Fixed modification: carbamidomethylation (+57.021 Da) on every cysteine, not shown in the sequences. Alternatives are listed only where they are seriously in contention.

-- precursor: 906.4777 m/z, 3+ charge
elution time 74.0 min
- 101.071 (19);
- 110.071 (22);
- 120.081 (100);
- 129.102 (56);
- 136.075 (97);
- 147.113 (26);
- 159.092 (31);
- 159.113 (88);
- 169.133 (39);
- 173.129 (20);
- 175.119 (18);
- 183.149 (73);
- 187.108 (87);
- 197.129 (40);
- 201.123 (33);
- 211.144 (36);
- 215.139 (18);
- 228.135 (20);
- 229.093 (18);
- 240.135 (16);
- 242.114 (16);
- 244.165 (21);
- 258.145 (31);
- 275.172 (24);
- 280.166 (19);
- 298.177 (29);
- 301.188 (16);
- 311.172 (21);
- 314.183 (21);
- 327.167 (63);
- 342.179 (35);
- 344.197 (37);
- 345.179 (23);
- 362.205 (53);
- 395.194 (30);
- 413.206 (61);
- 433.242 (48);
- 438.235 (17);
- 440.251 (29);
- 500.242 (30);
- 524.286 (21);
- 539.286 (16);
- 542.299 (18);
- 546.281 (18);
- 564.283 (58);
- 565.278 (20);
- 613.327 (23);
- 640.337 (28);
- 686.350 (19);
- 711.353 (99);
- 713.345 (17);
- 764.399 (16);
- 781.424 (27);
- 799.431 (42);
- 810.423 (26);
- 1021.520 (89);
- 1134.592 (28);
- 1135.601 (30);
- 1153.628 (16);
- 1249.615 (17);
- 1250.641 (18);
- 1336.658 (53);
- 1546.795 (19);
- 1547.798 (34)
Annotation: y1 147.113, y3 275.172, y4 362.205, y5 433.242, y6 564.283, y7 711.353, y8 810.423, y10 1021.520, y11 1134.592, y12 1249.615, y13 1336.658, y15 1546.795, b2 187.108, b3 258.145, b4 345.179, b8 686.350, b9 799.431, y1-H2O 129.102, y2-NH3 201.123, y4-H2O 344.197, y6-H2O 546.281, b3-H2O 240.135, b4-H2O 327.167, b5-H2O 440.251, b9-H2O 781.424, b13-H2O 1153.628, a2 159.113, int(PV-CO) 169.133, int(PI-CO) 183.149, int(PV) 197.129, int(PI) 211.144, int(IT) 215.139, int(NI) 228.135, int(GGN) 229.093, int(SPI-H2O) 280.166, int(SPI) 298.177, int(NPV) 311.172, int(IGGN) 342.179, int(PISD) 413.206, imm. F 120.081, y11 isotope 1135.601, y15 isotope 1547.798
Peptide: SVASIGGNIITASPISDLNPVFMASGAK
Chance of being right: 99%
Monoisotopic mass: 2716.4106 Da
Error: +0.3 ppm
Intensity explained: 76%
Backbone bonds with an ion: 17 of 27
Protein match: Xanthine dehydrogenase/oxidase (XDH, A0A6J2FE59)
Protein's organism: Zalophus californianus

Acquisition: Source species: Zalophus californianus. Re-analysis of undepleted plasma from California sea lions with or without chronic domoic acid toxicosis, to find candidate protein markers of the disease. 31 plasma samples (14 with toxicosis, 17 without) were analysed in randomized order by label-free shotgun proteomics, with a pooled sample as technical replicate. Recorded for this sample: material: plasma, undepleted. The digest was prepared with trypsin. The measurements were made on Orbitrap Fusion Lumos.